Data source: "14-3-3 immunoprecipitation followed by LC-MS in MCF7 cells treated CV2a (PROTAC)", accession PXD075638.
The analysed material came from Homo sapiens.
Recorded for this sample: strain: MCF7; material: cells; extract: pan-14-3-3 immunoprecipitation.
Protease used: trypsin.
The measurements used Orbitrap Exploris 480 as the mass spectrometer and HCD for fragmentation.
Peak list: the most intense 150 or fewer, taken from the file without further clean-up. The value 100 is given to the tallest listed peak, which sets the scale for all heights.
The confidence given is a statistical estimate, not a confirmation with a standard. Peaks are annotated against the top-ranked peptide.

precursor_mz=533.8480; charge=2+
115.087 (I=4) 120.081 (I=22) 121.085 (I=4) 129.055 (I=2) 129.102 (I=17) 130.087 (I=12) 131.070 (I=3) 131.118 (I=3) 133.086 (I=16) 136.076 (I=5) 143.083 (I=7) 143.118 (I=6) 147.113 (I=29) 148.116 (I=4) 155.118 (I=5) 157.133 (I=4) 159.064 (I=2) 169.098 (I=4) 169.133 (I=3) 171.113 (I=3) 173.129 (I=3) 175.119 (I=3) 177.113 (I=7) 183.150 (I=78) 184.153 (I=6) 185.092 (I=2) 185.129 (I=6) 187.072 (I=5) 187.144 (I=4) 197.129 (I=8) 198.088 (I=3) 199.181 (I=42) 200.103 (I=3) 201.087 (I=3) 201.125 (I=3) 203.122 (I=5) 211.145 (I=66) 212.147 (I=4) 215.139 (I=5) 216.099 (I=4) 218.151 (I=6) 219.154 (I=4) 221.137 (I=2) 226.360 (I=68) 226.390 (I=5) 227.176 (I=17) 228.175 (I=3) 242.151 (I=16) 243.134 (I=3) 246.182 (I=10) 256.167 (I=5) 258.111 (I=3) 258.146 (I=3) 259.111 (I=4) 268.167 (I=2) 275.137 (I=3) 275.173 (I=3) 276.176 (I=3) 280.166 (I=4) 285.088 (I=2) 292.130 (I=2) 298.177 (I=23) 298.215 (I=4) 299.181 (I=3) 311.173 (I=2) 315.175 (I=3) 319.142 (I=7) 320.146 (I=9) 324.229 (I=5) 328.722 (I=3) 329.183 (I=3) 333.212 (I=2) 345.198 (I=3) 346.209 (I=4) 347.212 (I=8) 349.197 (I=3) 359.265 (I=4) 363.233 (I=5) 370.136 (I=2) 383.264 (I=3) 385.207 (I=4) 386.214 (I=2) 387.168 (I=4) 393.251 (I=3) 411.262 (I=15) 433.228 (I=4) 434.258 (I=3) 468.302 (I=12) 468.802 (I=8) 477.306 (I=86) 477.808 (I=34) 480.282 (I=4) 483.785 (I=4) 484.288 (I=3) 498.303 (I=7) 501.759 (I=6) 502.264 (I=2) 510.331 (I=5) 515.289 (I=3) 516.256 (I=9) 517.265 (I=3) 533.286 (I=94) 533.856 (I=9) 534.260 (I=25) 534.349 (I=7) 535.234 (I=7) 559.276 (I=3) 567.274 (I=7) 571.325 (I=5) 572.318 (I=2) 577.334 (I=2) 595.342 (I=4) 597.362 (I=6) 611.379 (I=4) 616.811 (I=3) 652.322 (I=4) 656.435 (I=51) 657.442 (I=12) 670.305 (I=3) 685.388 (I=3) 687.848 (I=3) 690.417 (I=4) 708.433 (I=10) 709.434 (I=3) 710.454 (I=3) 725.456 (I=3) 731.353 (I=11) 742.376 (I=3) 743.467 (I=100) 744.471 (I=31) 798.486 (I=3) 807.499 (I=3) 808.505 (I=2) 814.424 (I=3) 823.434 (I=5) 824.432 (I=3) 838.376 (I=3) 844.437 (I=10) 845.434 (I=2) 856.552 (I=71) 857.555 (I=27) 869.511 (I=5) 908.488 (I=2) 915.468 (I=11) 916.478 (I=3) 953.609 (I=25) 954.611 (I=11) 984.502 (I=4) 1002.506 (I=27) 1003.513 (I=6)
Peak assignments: y1 +K 147.113 | y2 +V 246.182 | y3 +L 359.265 | y6 +PSL 656.435 | y6++ 328.722 | y7 +S 743.467 | y8 +L 856.552 | y9 +P 953.609 | y9++ 477.306 | b2 +LP 211.145 | b3 +L 324.229 | b4 +S 411.262 | b6 +PS 595.342 | b7 +L 708.433 | y1-H2O 129.102 | y1-NH3 130.087 | y7-H2O 725.456 | y7-H2O++ 363.233 | y9-H2O++ 468.302 | b4-H2O 393.251 | b6-H2O 577.334 | b7-H2O 690.417 | a2 183.150 | a4 383.264 | internal LS-CO 173.129 | internal SP 185.092 | internal LS 201.125 | internal PLS-H2O 280.166 | internal PLS 298.177 | internal LSPS 385.207 | internal PSLLV 510.331 | y1 iso1 148.116 | a2 iso1 184.153 | b2 iso1 212.147 | internal PLS iso1 299.181 | y9-H2O++ iso1 468.802 | y9++ iso1 477.808 | y6 iso1 657.442 | b7 iso1 709.434 | y7 iso1 744.471 | y8 iso1 857.555 | y9 iso1 954.611
Candidate: LPLSPSLLVK - 0.99
Elemental formula: C51H91N11O13
Calculated mass: 1065.6798 Da
Mass error: +1.6 ppm
Share of listed intensity explained: 52%
Measured neutral mass: 1065.681 Da
Stretches of unproven order: P5-S6
Probably co-isolated: LLAAVMSALC(cam)HTSVK (3+), giving b2 227.176 | b3 298.215 | y3 333.212 | y4 434.258 | y6 731.353 | y7 844.437 | y8 915.468 | y9 1002.506